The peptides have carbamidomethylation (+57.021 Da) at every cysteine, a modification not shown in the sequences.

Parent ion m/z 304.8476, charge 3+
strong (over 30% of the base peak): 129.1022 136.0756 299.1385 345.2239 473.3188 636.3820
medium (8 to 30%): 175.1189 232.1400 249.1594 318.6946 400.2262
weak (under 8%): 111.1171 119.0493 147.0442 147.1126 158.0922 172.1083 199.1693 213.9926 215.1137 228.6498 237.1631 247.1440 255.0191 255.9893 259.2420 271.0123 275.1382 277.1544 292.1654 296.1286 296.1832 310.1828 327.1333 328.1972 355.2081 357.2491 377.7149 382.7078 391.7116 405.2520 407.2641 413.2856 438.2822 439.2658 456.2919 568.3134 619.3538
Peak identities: 175.1189 [y1 +R] | 232.1400 [y2 +G] | 345.2239 [y3 +L] | 473.3188 [y4 +K] | 237.1631 [y4 2+] | 636.3820 [y5 +Y] | 318.6946 [y5 2+] | 400.2262 [y6 2+ +Y] | 277.1544 [b2 +LY] | 568.3134 [b4 +YK] | 158.0922 [y1-NH3] | 215.1137 [y2-NH3] | 328.1972 [y3-NH3] | 456.2919 [y4-NH3] | 228.6498 [y4-NH3 2+] | 619.3538 [y5-NH3] | 310.1828 [y5-NH3 2+] | 391.7116 [y6-NH3 2+] | 249.1594 [a2] | 292.1654 [internal YK] | 299.1385 [internal YY-CO] | 327.1333 [internal YY] | 405.2520 [internal YKL] | 136.0756 [imm Y]
Candidate: LYYKLGR
Confidence in the match: secure
Mods: none
Calculated mass: 911.5229 Da
Precursor mass error: -2.1 ppm
Source protein: Rhombotin-2 (LMO2, P25791)
Location: 71-77
Organism: Homo sapiens

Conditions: Species sampled: Homo sapiens. Digested with trypsin. MS2 fragmentation method: HCD.